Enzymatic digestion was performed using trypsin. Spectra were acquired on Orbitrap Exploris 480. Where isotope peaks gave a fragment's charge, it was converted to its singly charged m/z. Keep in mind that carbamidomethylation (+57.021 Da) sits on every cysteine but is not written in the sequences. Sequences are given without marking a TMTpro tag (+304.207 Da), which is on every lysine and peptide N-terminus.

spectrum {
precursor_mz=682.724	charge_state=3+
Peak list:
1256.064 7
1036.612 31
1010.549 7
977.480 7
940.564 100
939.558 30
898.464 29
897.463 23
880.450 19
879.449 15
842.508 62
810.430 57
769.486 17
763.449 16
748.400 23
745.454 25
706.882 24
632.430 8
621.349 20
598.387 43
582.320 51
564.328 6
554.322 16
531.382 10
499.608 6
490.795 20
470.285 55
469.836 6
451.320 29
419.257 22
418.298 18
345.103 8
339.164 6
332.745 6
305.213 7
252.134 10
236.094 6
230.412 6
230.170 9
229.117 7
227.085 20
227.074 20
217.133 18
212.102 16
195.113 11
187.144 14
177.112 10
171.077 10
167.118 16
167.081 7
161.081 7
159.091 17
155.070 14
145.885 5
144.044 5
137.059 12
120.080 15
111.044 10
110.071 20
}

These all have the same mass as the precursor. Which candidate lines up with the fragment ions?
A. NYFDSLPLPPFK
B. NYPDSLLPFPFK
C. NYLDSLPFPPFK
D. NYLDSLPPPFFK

Best fit: D
Matches (b and y ions) = 4 for A, 7 for B, 10 for C and 12 for D.

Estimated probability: 99%
Marked peaks: {"120.080": "imm. F", "167.118": "PP-CO internal", "195.113": "PP internal", "229.117": "LD internal", "305.213": "intact tag", "419.257": "b(1)", "451.320": "y(1)", "470.285": "y(5)²⁺", "554.322": "a(2)", "582.320": "b(2)", "598.387": "y(2)", "745.454": "y(3)", "810.430": "b(4)", "842.508": "y(4)", "879.449": "b(5)-H2O", "897.463": "b(5)", "939.558": "y(5)", "1010.549": "b(6)", "1036.612": "y(6)"}